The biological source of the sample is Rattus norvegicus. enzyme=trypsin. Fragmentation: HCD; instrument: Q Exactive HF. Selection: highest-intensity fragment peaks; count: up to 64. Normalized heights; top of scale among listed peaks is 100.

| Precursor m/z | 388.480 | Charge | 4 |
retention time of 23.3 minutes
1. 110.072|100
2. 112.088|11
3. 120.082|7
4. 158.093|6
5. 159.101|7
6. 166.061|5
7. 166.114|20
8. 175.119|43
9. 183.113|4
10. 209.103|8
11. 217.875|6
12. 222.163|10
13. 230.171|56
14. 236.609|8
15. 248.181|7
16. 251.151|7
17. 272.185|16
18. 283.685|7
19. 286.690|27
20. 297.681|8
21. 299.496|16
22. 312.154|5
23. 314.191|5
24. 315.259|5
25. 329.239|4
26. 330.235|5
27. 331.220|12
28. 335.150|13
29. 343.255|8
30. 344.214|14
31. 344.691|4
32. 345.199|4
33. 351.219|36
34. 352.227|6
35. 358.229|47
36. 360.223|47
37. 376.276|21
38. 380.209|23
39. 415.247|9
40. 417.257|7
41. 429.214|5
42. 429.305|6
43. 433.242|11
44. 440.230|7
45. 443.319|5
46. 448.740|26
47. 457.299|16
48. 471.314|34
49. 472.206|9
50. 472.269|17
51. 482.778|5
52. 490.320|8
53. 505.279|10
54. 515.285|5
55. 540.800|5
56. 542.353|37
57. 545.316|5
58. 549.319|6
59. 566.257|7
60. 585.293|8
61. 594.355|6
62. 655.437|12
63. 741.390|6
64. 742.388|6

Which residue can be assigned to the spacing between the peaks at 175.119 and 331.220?
The distance between the peaks is 156.101, which fits the residue mass of arginine (R), 156.101.

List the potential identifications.
[TMT6plex]-QIALHAELDRR
Confidence in the match: 0.99

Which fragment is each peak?
110.072 immonium H
112.088 immonium R-NH3
158.093 y1-NH3
166.114 y2++
175.119 y1
209.103 internal-HA
230.171 intact tag
251.151 internal-LH
299.496 y7+++
314.191 y2-NH3
330.235 a1
331.220 y2
344.691 y5++
358.229 b1
380.209 y6++
440.230 y7-NH3++
443.319 a2
448.740 y7++
471.314 b2
505.279 y8++
540.800 y9++
542.353 b3
655.437 b4
742.388 y6-NH3

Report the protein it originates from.
Adaptor protein, phosphotyrosine interacting with PH domain and leucine zipper 1 (Appl1, A0ABK0M7T7), residues 636 to 646.

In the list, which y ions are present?
y1, y2, y5, y6, y7, y8 and y9.

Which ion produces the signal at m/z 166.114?
Identity of m/z 166.114: y2++ - the last 2 residues (RR), charge 2+.

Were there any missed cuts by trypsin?
Missed cleavage count: 1; located after R10.